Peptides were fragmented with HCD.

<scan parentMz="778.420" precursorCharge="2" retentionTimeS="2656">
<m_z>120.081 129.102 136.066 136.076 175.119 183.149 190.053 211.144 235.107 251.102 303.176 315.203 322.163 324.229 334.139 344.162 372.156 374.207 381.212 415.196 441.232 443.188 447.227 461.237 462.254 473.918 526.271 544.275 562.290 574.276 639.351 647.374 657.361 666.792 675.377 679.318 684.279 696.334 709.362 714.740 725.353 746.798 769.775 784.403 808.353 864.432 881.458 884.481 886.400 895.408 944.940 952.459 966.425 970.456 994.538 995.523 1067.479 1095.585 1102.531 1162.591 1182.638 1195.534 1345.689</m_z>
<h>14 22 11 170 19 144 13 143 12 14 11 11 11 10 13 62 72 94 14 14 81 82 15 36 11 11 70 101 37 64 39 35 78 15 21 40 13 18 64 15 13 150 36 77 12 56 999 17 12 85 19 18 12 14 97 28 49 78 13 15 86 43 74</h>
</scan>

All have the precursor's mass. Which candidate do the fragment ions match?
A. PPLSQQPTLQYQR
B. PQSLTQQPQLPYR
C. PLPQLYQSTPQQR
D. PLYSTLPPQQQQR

PLYSTLPPQQQQR, option D. Ion matches (b and y): 2 for A, 1 for B, 4 for C and 14 for D.

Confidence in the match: confident
Peaks accounted for:
| m/z | ion |
|---|---|
| 881.458 | y7 |
| 136.076 | immonium Y |
| 183.149 | a2 |
| 211.144 | b2 |
| 544.275 | b5-H2O |
| 994.538 | y8 |
| 374.207 | b3 |
| 1182.638 | y10 |
| 441.232 | y7^2+ |
| 657.361 | b6-H2O |
| 1095.585 | y9 |
| 784.403 | y6 |
| 1345.689 | y11 |
| 864.432 | y7-NH3 |
| 562.290 | b5 |
| 461.237 | b4 |
| 647.374 | a6 |
| 675.377 | b6 |
| 175.119 | y1 |
| 251.102 | int. YS |
| 303.176 | y2 |